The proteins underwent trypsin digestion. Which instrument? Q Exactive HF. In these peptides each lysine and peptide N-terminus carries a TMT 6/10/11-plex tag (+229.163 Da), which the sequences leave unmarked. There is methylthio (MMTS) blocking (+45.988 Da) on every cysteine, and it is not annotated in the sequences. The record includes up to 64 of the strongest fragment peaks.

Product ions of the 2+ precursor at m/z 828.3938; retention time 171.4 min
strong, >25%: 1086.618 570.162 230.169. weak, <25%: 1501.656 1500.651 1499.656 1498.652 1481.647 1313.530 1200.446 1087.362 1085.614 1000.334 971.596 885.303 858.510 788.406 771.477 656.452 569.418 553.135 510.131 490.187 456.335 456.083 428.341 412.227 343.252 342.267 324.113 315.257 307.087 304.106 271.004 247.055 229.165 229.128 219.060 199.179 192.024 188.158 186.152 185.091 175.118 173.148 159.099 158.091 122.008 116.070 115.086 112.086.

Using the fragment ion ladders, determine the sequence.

Precursor m/z 828.3938, charge 2+, neutral mass 1654.773 Da.

The y series is read from the C-terminus and starts from water plus a proton (19.018):
y1 175.118: +156.100 = R
y2 324.113: +148.995 = C(+45.99)
y4 570.162: +246.049 = maybe C(+45.99) + P, or D + M; order not shown
y? 885.303: +315.141 = maybe E + W; order not shown
y? 1000.334: +115.031 = D
y? 1087.362: +87.028 = S
y? 1200.446: +113.084 = L/I
y? 1313.530: +113.084 = L/I
What remains between the final y ion and the whole peptide (MH+)? 342.25 = L/I with the terminal +229.16

b-ion series, N-terminus onward, starting at 1.007 (a proton):
b1 343.252: +342.245 = L/I with the terminal +229.16
b2 456.335: +113.083 = L/I
b3 569.418: +113.083 = L/I
b4 656.452: +87.034 = S
b5 771.477: +115.025 = D
b6 858.510: +87.033 = S
b7 971.596: +113.086 = L/I
b8 1086.618: +115.022 = D
b? 1481.647: +395.029 = an open gap
From the last b ion up to MH+ less water: 156.12 = R

Reading, N- to C-terminus: LLLSDSLD[246.049]CR (unresolved stretches are given as masses). Any L could be I.

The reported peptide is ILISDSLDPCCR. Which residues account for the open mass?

- PC(mmts): calculated 246.050, observed 246.049
Whole peptide: calculated 1654.775 Da, measured 1654.773.

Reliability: 0.99
Peak annotations: 175.118 -> y1, 324.113 -> y2, 570.162 -> y4, 885.303 -> y7, 1000.334 -> y8, 1087.362 -> y9, 1200.446 -> y10, 1313.530 -> y11, 343.252 -> b1, 456.335 -> b2, 569.418 -> b3, 656.452 -> b4, 771.477 -> b5, 858.510 -> b6, 971.596 -> b7, 1086.618 -> b8, 1481.647 -> b11, 158.091 -> y1-NH3, 307.087 -> y2-NH3, 456.083 -> y3-NH3, 553.135 -> y4-NH3, 315.257 -> a1, 428.341 -> a2, 219.060 -> internal-PC-CO, 247.055 -> internal-PC, 112.086 -> immonium R-NH3, 230.169 -> intact tag